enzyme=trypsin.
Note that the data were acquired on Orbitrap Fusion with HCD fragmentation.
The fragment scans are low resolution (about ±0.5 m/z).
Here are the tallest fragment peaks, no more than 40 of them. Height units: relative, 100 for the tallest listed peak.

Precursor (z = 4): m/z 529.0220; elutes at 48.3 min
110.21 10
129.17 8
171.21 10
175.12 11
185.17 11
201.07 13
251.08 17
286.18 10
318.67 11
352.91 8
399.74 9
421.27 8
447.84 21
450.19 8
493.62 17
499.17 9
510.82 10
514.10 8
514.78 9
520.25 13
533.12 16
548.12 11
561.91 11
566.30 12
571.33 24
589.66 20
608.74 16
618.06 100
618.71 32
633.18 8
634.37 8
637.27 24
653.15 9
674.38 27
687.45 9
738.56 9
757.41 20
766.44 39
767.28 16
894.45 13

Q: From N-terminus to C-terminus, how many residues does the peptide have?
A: A total of 20 residues.

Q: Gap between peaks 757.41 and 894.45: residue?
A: The spacing of 137.04 matches histidine (H), whose residue mass is 137.06.

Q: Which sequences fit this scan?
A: LHEGEAELGLGIHGEPGIER, 0.99

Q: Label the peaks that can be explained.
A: 618.06 y12^2+ | 766.44 b7 | 674.38 y13^2+ | 637.27 b6 | 571.33 y5 | 447.84 y8^2+ | 757.41 y7 | 589.66 y11^2+ | 251.08 b2 | 767.28 b7 iso1 | 533.12 y10^2+ | 894.45 y8 | 566.30 b5 | 175.12 y1 | 110.21 immonium H | 286.18 y2-H2O or y5^2+ | 450.19 y13^3+

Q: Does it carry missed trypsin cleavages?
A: There are none.

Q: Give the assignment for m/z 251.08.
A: m/z 251.08 is b2: the first 2 residues (LH), charge 1+.

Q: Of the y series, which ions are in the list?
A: y1, y5, y7, y8, y10, y11, y12 and y13.